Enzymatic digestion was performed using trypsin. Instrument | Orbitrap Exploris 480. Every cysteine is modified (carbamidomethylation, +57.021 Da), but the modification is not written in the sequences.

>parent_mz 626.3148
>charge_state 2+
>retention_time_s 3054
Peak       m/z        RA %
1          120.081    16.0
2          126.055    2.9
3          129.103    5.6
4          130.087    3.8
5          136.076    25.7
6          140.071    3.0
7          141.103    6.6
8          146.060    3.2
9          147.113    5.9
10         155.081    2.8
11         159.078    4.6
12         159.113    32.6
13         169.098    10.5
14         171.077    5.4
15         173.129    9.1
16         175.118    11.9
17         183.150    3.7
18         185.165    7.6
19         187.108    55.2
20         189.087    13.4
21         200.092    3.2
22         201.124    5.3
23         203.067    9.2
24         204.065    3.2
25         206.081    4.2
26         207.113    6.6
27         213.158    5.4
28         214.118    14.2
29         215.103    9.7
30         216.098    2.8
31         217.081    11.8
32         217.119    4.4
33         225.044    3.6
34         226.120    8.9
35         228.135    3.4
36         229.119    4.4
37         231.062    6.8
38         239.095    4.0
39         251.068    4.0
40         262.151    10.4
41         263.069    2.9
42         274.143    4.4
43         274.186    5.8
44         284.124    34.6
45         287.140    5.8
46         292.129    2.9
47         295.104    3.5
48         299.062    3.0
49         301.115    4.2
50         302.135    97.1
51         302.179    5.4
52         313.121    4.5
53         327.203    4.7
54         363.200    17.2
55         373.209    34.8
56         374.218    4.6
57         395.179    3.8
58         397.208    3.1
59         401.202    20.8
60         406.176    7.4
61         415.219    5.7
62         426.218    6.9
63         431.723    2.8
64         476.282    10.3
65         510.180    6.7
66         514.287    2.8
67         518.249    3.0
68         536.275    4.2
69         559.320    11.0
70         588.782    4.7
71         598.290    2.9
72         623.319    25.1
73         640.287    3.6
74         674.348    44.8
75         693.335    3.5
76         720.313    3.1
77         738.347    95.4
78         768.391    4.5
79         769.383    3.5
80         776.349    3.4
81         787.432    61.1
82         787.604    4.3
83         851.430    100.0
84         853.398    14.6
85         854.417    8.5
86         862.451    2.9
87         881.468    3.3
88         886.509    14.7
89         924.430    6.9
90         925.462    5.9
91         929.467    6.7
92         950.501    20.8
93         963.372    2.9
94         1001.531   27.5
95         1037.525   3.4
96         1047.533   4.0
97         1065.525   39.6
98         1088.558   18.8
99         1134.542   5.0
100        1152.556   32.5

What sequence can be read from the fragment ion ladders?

The precursor is at m/z 626.3148, its charge is 2+, and its neutral mass is 1250.615 Da.

The y series is read from the C-terminus and starts from water plus a proton (19.018):
y1 175.118: +156.100 = R
y2 262.151: +87.033 = S
y3 363.200: +101.049 = T
y4 476.282: +113.082 = L/I
y5 623.319: +147.037 = M(+15.99)
y6 738.347: +115.028 = D
y7 851.430: +113.083 = L/I
y8 950.501: +99.071 = V
y9 1065.525: +115.024 = D
y10 1152.556: +87.031 = S
Beyond the last y ion, up to the whole peptide (MH+): 99.07 = V

In the b series, reading runs from the N-terminus and begins at a proton (1.007):
b2 187.108: +186.101 = a gap (could be S + V, in either order)
b3 302.135: +115.027 = D
b4 401.202: +99.067 = V
b5 514.287: +113.085 = L/I
b7 776.349: +262.062 = a gap (could be D + M(+15.99), or M + M, in either order)

VSDVIDM[+15.9949]ITSR is the matched peptide, and its calculated mass is 1250.618 Da. The mass differences alone cannot distinguish L from I.

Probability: 0.99
Peak assignments: a2 (159.113), b2-H2O (169.098), internal-TS-H2O (171.077), y1 (175.118), internal-VI-CO (185.165), b2 (187.108), internal-TS (189.087), internal-ID-CO (201.124), internal-SD (203.067), internal-VI (213.158), internal-DV (215.103), internal-ID (229.119), y2 (262.151), internal-DM[+15.9949] (263.069), a3 (274.143), b3-H2O (284.124), b3 (302.135), y3 (363.200), a4 (373.209), b4 (401.202), internal-SDVI (415.219), y7^2 (426.218), y4 (476.282), b5 (514.287), y5-CH4SO (559.320), y5 (623.319), y6-CH4SO (674.348), y6 (738.347), b7 (776.349), y7-CH4SO (787.432), y7 (851.430), y8 (950.501), y9-CH4SO (1001.531), y9 (1065.525), y10-CH4SO (1088.558), y10-H2O (1134.542), y10 (1152.556)